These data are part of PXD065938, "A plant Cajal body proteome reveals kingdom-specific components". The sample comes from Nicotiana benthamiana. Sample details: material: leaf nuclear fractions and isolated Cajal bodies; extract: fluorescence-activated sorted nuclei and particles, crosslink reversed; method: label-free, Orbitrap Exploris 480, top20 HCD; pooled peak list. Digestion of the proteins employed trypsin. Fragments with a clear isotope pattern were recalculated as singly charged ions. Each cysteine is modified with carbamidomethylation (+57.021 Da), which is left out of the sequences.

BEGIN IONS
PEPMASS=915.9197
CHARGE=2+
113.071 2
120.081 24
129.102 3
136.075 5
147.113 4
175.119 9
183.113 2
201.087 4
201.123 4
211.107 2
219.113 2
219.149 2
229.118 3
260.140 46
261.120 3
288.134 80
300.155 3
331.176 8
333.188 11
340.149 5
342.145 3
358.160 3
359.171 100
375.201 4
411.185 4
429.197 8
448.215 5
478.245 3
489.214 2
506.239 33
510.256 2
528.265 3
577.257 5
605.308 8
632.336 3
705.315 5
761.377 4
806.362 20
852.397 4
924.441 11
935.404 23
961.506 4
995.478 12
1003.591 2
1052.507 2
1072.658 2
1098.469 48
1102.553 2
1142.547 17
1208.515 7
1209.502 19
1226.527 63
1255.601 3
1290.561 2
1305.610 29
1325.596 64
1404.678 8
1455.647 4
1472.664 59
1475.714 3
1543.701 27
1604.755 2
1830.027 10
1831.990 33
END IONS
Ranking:
- [Delta:H(2)C(2)]-NFAFVQYETQEDASR (confidence 85%)
Mods: an acetaldehyde adduct on the N-terminus; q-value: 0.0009; Residues whose order the peaks leave open: N1-F2, A13-S14
What each peak is:
  175.119 y1
  333.188 y3
  448.215 y4
  577.257 y5
  705.315 y6
  806.362 y7
  935.404 y8
  1098.469 y9
  1226.527 y10
  1325.596 y11
  1472.664 y12
  1543.701 y13
  288.134 b2
  359.171 b3
  506.239 b4
  605.308 b5
  1208.515 y10-H2O
  1209.502 y10-NH3
  1455.647 y12-NH3
  342.145 b3-NH3
  489.214 b4-NH3
  113.071 a1
  260.140 a2
  331.176 a3
  478.245 a4
  219.113 int FA
  375.201 int FVQ
  120.081 imm F
  136.075 imm Y